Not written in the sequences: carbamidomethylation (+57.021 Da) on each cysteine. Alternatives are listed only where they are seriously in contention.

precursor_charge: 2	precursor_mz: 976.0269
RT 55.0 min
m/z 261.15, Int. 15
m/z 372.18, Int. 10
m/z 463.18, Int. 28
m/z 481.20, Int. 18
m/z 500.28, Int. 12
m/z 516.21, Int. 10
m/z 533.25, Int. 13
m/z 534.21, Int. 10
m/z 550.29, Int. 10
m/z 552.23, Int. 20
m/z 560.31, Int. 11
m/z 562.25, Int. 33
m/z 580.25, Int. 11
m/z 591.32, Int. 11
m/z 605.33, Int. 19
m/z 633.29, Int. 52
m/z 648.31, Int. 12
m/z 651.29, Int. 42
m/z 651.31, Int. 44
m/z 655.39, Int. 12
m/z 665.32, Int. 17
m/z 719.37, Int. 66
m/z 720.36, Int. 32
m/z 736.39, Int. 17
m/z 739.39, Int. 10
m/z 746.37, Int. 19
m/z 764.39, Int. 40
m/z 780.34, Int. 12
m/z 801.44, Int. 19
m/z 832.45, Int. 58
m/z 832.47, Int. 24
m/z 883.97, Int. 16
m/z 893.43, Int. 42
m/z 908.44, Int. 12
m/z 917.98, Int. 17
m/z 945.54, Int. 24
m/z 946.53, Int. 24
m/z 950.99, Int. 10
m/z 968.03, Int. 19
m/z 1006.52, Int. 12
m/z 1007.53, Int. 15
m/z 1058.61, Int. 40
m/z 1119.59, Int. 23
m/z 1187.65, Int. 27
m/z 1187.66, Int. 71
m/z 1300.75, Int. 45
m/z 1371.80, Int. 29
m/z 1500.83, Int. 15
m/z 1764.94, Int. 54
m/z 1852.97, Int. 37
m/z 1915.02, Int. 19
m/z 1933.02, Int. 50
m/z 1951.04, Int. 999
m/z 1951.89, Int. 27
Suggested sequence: VSYTEAIEILLNSKENK
Probability correct: 99%
Modified residues: none | Theoretical neutral mass: 1950.0310 Da | Mass error: +4.2 ppm | Source protein: Asparagine--tRNA ligase (asnS, A0A3M7TF71) | Residues: 322-338 | Organism: Chryseobacterium nematophagum | Order not shown by the fragments: V1-S2, S13-E15, N16-K17
Ions assigned: [(261.15, "y2 +NK"), (605.33, "y5 +SKE"), (719.37, "y6 +N"), (832.45, "y7 +L"), (945.54, "y8 +L"), (1058.61, "y9 +I"), (1187.66, "y10 +E"), (1300.75, "y11 +I"), (1371.80, "y12 +A"), (1500.83, "y13 +E"), (801.44, "y14²⁺ +T"), (1764.94, "y15 +Y"), (580.25, "b5"), (651.29, "b6 +A"), (764.39, "b7 +I"), (893.43, "b8 +E"), (1006.52, "b9 +I"), (1119.59, "b10 +L"), (500.28, "y4-H2O"), (917.98, "y16-NH3²⁺"), (562.25, "b5-H2O"), (633.29, "b6-H2O"), (746.37, "b7-H2O"), (736.39, "a7"), (1951.04, "prec"), (946.53, "y8 iso1"), (1007.53, "b9 iso1")]

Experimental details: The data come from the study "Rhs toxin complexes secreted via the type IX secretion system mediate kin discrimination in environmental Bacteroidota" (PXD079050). Material from Chryseobacterium nematophagum was analysed. Conditions of this sample: material: culture supernatant (secreted proteins); time: overnight culture; extract: TCA precipitation. The peptides result from digestion with trypsin. Analysis was carried out on timsTOF HT.